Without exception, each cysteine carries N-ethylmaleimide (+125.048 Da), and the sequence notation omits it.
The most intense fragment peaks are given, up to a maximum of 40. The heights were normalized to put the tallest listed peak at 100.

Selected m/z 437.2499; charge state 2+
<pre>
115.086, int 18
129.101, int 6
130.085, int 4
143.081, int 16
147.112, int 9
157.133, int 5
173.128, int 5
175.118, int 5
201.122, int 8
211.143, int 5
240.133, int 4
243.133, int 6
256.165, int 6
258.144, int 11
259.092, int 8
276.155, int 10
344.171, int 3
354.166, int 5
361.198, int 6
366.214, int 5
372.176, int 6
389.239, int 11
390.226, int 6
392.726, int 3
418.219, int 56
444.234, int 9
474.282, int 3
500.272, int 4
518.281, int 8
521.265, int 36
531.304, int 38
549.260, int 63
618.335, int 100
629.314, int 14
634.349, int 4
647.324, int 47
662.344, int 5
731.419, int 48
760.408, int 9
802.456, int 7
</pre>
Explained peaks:
115.086  a2
143.081  b2
173.128  int(LS-CO)
175.118  y1
201.122  int(LS)
240.133  int(LSG-H2O)
256.165  b3
258.144  int(LSG)
344.171  y2-NH3
361.198  y2
366.214  y6^2
392.726  y7-H2O^2
474.282  y3
531.304  y4
618.335  y5
731.419  y6
802.456  y7
Leading candidate: AALSGLWR (0.99)
Elemental formula: C40H64N12O10; Calculated monoisotopic mass: 872.4868 Da; Precursor error: -1.8 ppm; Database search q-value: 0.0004; Protein match: RHTO0S27e01794g1_1 (RHTO0S_27e01794g, A0A061BHU2); Taxon: Rhodotorula toruloides

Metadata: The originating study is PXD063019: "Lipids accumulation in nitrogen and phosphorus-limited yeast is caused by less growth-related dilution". Species in the dataset: Yarrowia lipolytica and Rhodotorula toruloides. Enzyme: trypsin. Fragmentation technique: HCD.